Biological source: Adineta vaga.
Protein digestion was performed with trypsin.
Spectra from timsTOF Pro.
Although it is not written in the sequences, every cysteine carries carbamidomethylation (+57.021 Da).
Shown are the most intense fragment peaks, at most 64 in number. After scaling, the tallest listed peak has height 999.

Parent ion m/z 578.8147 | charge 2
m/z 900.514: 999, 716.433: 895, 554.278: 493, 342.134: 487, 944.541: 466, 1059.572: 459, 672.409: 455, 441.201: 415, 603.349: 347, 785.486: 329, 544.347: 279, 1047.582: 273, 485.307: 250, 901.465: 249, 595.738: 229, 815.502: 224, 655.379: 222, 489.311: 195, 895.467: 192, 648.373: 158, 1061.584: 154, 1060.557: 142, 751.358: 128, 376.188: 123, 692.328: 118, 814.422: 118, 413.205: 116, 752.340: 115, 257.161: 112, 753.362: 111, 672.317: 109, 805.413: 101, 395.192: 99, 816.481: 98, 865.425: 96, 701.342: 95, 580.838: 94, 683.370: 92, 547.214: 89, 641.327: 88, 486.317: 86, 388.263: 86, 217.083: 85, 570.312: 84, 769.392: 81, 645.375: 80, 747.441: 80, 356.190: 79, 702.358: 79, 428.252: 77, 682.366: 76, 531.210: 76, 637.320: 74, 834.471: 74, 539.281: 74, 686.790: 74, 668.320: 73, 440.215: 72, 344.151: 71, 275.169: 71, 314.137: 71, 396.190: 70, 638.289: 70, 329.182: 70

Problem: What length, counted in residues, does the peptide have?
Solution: Peptide length = 10 residues.

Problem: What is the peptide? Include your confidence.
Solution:
* PDEVLNTLQK [secure, 99%]

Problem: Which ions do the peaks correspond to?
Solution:
* 716.433 = y6
* 554.278 = b5
* 342.134 = b3
* 944.541 = y8
* 1059.572 = y9
* 441.201 = b4
* 603.349 = y5
* 815.502 = y7
* 489.311 = y4
* 751.358 = b7-H2O
* 413.205 = a4
* 752.340 = b7-NH3
* 257.161 = y2-H2O
* 865.425 = b8-NH3
* 388.263 = y3
* 570.312 = parent-NH3²⁺
* 428.252 = int. VLNT
* 668.320 = b6
* 275.169 = y2
* 314.137 = a3
* 329.182 = int. LNT

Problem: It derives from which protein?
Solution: Ig-like domain-containing protein (EDS130_LOCUS8354, A0A813XN90, Adineta ricciae), residues 2404 to 2413 (other genes whose proteins hold it: 2).

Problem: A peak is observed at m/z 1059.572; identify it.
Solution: m/z 1059.572 is y9: the last 9 residues (DEVLNTLQK), charge 1+.

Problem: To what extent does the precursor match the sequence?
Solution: We calculate m/z 578.8141, so the error is +1.1 ppm.